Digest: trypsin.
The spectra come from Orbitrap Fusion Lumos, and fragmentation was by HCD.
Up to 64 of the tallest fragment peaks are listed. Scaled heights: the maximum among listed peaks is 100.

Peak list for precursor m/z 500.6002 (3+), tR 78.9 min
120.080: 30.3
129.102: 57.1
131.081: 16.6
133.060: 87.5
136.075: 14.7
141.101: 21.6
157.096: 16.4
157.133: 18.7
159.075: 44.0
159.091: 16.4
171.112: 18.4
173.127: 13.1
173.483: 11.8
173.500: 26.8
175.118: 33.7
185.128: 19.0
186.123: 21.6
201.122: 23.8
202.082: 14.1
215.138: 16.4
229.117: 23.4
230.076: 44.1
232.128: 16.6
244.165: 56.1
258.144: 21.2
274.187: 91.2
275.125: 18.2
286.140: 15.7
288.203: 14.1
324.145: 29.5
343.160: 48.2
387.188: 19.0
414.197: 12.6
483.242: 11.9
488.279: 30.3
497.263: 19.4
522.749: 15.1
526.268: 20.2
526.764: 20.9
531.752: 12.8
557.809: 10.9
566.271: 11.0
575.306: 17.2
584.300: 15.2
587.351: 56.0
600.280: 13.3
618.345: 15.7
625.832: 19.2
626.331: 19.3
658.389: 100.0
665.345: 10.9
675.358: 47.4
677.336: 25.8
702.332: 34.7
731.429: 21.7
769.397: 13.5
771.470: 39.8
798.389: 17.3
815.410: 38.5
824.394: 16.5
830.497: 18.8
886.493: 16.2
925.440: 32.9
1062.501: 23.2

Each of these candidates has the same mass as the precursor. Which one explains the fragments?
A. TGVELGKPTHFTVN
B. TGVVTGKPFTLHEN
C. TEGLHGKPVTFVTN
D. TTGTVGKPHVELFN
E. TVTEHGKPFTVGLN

TGVELGKPTHFTVN (A). Number of matched b and y ions: 7 for A, 3 for B, 2 for C, 1 for D and 2 for E.

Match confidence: 0.99
Peaks accounted for: y1 (133.060); b13-H2O²⁺ (675.358); b2 (159.075); y7 (815.410); immonium F (120.080); b3 (258.144); b12-H2O²⁺ M+1 (626.331); b12-H2O²⁺ (625.832); b4 (387.188); b11-H2O²⁺ (575.306); y2 (232.128); a2 (131.081); int. GVE (286.140); b11²⁺ (584.300); y5-NH3 (600.280)